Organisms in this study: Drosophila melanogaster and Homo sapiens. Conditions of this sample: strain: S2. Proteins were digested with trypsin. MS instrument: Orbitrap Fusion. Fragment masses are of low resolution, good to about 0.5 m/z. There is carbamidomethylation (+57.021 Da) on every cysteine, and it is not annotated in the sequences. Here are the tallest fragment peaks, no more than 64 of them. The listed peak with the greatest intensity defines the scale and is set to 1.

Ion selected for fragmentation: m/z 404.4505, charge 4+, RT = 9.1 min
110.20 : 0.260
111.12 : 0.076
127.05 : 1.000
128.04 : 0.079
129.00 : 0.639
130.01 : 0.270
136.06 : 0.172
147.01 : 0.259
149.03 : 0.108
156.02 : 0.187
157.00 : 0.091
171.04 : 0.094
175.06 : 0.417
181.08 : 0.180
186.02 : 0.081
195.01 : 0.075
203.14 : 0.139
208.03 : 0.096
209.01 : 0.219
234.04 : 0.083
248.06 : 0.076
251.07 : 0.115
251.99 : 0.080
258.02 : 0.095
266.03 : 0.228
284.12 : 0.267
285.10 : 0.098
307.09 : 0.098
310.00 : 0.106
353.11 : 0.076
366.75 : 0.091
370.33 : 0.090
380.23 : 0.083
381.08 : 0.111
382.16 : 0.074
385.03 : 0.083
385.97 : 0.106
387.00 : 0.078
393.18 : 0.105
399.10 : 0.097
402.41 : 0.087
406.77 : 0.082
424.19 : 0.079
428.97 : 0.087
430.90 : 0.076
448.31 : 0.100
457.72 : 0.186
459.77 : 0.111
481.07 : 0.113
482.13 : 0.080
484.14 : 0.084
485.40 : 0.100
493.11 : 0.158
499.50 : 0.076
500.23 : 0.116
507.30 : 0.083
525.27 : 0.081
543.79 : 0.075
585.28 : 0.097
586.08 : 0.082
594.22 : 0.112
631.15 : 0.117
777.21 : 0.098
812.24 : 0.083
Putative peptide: AMQPTTAHNEHIHK (near certain)
Chemical formula: C68H107N23O21S | Monoisotopic mass: 1613.7733 Da | Precursor error: -0.2 ppm | Matched intensity: 29% | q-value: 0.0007 | Taxon: Drosophila melanogaster | Precursor neutral mass: 1613.773 Da | Stretches of unproven order: A1-M2, Q3-P4, N9-I12
Peak labels: Imm-H 110.20 | y1-18 129.00 | y1 147.01 | a2 175.06 | b2 203.14 | y2 284.12 | y7^2 457.72 | y8^2 493.11 | y9^2 543.79 | y10^2 594.22 | y6 777.21